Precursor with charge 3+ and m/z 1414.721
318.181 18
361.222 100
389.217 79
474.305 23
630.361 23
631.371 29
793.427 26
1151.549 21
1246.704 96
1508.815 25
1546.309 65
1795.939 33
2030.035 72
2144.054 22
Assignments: 631.371 y(6), 1246.704 y(12), 1508.815 y(14), 1795.939 y(17), 2030.035 y(19), 1546.309 y(29) 2+, 389.217 b(4), 630.361 b(6), 793.427 b(7), 1151.549 b(10), 361.222 a(4), 318.181 int. GFL
Top candidate: LAGFLQYNEDPIVSSDIVHNPHSSIFDSTLTNVSGNLIK
Confidence: 0.60
Other candidates: none
Precursor neutral mass: 4241.141 Da

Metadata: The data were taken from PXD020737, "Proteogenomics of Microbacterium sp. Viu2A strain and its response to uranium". The sample originates from Microbacterium sp. Sample details: strain: Viu2A. Cleavage enzyme: trypsin. Data were collected on Q Exactive HF.